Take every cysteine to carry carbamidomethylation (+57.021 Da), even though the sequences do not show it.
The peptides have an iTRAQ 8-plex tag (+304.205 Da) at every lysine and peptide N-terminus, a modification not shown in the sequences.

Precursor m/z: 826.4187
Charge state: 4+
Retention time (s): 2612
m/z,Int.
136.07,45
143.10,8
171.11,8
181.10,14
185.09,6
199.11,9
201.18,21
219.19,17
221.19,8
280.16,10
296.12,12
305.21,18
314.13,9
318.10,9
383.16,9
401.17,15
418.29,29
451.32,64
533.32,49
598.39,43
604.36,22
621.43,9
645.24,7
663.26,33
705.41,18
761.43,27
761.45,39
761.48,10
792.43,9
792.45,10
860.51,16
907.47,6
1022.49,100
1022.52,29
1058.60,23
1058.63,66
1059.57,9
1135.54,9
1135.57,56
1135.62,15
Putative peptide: LDATSN(deam)DIPSESFDVQGYPTVYFK
Certainty: confident, 98%
Other contenders: none in contention
PTMs: deamidation on N6 | Elemental formula: C136[13C]14H224N32[15N]2O49 | Monoisotopic mass: 3301.6492 Da | Share of listed intensity explained: 72% | Backbone bonds with an ion: 13 of 23 | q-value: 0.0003 | From protein: Protein disulfide-isomerase (Ahy_A07g033739, A0A445C9Y8) | Protein positions: 436-459 | Species: Arachis hypogaea | Observed mass: 3301.646 Da | Residues whose order the peaks leave open: P9-Y18, P19-T20
Fragment ions:
| m/z | ion |
|---|---|
| 451.32 | y1 |
| 598.39 | y2 |
| 761.45 | y3 |
| 860.51 | y4 |
| 1058.63 | y6 |
| 418.29 | b1 |
| 533.32 | b2 |
| 604.36 | b3 |
| 705.41 | b4 |
| 792.45 | b5 |
| 907.47 | b6 |
| 1022.49 | b7 |
| 1135.57 | b8 |
| 171.11 | internal-PT-28 |
| 181.10 | internal-PT-18 |
| 199.11 | internal-PT |
| 296.12 | internal-PSE-18 |
| 314.13 | internal-PSE |
| 401.17 | internal-PSES |
| 663.26 | internal-PSESFD |
| 136.07 | imm Y |

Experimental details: Organism of origin: Arachis hypogaea. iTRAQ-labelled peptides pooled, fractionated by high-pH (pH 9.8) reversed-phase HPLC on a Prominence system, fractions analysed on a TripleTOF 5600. Experimental condition: run type: fraction series; material: shell; extract: high-pH reversed-phase peptide fraction; itraq channels: mixed treatment conditions. Digestion: trypsin. Instrument for these spectra: TripleTOF 5600.